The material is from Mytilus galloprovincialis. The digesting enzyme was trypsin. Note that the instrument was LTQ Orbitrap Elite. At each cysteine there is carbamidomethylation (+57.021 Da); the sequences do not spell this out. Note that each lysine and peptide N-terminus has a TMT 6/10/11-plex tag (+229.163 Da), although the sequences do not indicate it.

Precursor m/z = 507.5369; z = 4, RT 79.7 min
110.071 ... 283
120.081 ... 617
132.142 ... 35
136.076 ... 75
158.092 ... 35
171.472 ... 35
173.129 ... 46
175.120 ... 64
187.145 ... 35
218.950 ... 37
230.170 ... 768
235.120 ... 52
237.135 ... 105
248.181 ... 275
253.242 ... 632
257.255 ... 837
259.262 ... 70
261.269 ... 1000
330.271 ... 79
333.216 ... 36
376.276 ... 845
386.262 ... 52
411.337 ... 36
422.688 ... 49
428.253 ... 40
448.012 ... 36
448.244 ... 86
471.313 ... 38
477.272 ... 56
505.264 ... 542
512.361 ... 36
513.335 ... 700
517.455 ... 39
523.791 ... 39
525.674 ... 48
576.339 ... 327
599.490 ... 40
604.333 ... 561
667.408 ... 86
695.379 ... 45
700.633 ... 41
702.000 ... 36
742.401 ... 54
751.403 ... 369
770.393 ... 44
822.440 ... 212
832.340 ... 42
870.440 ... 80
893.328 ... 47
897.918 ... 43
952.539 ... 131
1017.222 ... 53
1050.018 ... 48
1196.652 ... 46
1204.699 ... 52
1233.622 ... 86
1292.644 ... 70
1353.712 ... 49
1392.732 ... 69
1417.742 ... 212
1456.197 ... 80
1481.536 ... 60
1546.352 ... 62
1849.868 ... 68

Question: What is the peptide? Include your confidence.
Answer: MSGVFAPRPSTGPHK (very strong)

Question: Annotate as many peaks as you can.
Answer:
376.28: y1 +K
513.34: y2 +H
667.41: y4 +GP
428.25: y6^2 +ST
952.54: y7 +P
448.24: b2 +MS
505.26: b3 +G
604.33: b4 +V
751.40: b5 +F
822.44: b6 +A
1417.74: b12
333.22: a1
477.27: a3
576.34: a4
235.12: int PH
110.07: imm(H)
120.08: imm(F)
230.17: tag ion

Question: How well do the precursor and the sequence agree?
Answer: Referenced to the computed m/z of 507.5370, the error is -0.1 ppm.

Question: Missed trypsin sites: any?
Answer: No.

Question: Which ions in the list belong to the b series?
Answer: b2, b3, b4, b5, b6 and b12.

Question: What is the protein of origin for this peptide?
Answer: 40S ribosomal protein S4 (MGAL_10B081526, A0A8B6FLH7), residues 40 to 54.